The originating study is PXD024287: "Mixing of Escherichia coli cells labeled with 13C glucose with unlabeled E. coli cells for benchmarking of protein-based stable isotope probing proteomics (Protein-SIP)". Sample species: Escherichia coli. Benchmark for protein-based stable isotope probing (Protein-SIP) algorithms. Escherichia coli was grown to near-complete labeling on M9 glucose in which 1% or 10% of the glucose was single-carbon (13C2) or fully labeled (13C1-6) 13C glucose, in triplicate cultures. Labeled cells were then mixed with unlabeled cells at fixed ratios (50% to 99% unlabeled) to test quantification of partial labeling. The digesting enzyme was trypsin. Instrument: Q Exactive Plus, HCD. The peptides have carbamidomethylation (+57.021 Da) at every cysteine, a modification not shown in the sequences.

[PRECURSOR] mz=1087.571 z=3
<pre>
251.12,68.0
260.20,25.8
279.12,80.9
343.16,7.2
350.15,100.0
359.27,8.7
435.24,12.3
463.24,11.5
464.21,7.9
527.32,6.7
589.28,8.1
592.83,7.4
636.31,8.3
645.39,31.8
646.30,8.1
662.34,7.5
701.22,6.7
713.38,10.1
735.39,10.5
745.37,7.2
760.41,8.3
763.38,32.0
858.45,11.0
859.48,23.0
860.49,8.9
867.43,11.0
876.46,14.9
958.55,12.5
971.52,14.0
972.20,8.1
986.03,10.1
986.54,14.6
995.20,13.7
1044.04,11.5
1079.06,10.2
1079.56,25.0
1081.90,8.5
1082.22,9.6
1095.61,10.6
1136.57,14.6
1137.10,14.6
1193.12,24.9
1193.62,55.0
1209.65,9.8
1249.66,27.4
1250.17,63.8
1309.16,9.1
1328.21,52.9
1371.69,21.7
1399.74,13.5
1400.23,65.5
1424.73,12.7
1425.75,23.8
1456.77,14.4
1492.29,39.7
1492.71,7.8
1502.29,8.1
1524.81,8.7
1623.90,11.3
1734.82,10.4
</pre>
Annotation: 251.12 a2 | 260.20 y2 | 279.12 b2 | 350.15 b3 | 359.27 y3 | 435.24 a4 | 463.24 b4 | 464.21 internal DKGY | 589.28 b6-H2O | 645.39 y6 | 646.30 b7-H2O | 662.34 y12++ | 735.39 a8 | 745.37 b8-H2O | 760.41 y7 | 763.38 b8 | 858.45 b9-H2O | 859.48 y8 | 876.46 b9 | 958.55 y9 | 986.03 y18++ | 986.54 y18++ isotope | 1079.06 y20++ | 1079.56 y20++ isotope | 1081.90 parent-NH3+++ | 1095.61 y10 | 1136.57 y21++ | 1193.12 y22++ | 1193.62 y22++ isotope | 1209.65 y11 | 1249.66 y23++ | 1399.74 y27++ | 1424.73 y13
ID: FMALGSGVIIDADKGYVVTNNHVVDNATVIK
Certainty: 99%
PTMs: none; Intensity explained: 60%; From protein: Periplasmic serine endoprotease DegP (degP, P0C0V1); Residues: 110-140; Protein's organism: Escherichia coli; Measured neutral mass: 3259.691 Da